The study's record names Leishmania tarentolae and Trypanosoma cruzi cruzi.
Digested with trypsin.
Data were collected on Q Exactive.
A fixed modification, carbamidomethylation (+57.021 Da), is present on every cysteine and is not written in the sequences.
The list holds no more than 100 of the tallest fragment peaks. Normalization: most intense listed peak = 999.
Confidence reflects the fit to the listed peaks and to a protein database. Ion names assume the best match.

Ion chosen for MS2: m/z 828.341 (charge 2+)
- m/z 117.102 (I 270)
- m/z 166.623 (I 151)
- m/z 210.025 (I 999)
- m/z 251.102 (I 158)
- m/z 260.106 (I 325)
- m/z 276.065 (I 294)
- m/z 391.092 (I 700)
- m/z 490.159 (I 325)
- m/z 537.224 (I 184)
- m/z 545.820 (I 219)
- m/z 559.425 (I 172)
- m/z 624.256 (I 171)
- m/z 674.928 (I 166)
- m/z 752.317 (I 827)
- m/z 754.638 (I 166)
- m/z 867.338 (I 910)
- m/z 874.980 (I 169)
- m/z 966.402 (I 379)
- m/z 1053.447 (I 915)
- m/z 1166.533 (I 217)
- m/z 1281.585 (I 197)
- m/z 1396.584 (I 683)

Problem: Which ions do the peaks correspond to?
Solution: 537.224 [y4]; 624.256 [y5 +S]; 752.317 [y7 +GA]; 867.338 [y8 +D]; 966.402 [y9 +V]; 1053.447 [y10 +S]; 1166.533 [y11 +L]; 1396.584 [y13 +DD]; 260.106 [b2 +VC]; 490.159 [b4 +DD]; 276.065 [internal CD]; 391.092 [internal CDD]

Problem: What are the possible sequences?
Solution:
1. VCDDLSVDGASCAMR: firm